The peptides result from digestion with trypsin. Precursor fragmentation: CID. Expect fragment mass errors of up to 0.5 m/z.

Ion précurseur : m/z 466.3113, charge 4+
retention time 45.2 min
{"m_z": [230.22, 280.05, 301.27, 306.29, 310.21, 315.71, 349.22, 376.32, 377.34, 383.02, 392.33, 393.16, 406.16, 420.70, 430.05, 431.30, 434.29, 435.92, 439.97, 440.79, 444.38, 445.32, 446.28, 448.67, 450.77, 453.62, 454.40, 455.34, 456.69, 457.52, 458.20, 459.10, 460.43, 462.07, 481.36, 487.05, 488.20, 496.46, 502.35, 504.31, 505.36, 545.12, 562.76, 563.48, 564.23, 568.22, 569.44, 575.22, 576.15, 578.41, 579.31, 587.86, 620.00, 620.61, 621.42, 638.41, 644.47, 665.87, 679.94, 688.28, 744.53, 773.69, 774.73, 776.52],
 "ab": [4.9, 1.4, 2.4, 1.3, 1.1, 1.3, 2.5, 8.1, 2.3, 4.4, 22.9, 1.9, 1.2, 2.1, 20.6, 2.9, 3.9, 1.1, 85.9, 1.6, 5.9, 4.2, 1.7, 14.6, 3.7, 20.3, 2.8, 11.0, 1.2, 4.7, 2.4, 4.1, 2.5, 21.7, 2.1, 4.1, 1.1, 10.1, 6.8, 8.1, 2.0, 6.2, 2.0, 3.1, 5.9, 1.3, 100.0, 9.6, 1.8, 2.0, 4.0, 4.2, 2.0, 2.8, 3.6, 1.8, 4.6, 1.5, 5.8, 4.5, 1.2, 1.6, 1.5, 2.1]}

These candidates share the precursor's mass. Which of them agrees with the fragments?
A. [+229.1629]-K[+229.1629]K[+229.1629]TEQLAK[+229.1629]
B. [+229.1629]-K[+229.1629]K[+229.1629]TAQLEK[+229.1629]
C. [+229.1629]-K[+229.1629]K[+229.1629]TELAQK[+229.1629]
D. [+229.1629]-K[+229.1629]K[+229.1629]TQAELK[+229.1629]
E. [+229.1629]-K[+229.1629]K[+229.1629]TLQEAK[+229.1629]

C fits best.

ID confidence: 99%
Identified fragments:
m/z 376.32: y1
m/z 377.34: y1+i
m/z 392.33: b4(3+)
m/z 430.05: b5(3+)
m/z 453.62: b6(3+)
m/z 462.07: parent-18(4+)
m/z 496.46: b7(3+)
m/z 504.31: y2
m/z 505.36: y2+i
m/z 575.22: y3
m/z 576.15: y3+i
m/z 587.86: b4(2+)
m/z 644.47: b5(2+)
m/z 679.94: b6(2+)